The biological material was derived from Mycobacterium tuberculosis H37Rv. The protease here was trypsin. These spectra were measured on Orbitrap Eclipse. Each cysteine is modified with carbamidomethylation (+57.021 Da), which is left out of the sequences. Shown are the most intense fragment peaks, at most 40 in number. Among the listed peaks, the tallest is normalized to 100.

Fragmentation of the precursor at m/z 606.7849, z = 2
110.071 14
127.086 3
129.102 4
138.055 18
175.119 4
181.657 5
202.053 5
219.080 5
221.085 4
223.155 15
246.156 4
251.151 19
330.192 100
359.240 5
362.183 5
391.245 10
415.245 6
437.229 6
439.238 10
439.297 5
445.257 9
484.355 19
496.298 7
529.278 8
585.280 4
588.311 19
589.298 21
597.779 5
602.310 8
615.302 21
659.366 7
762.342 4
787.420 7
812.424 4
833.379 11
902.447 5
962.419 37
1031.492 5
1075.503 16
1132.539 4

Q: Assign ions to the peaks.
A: 962.419 [y8] | 251.151 [b2] | 1075.503 [y9] | 223.155 [a2] | 110.071 [immonium H] | 833.379 [y7] | 602.310 [y5] | 362.183 [b3-H2O] | 597.779 [precursor-H2O++] | 762.342 [y6] | 175.119 [y1] | 585.280 [y5-NH3]

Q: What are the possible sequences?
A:
1) HLEACPGCLR	very strong, 99%
Another precursor seems to contribute: AM[+15.9949]ANGEPTEDQYHIAR (3+, m/z 606.94): 219.080 [b2] | 246.156 [y2] | 359.240 [y3] | 496.298 [y4] | 659.366 [y5] | 787.420 [y6] | 902.447 [y7] | 1031.492 [y8] | 1132.539 [y9]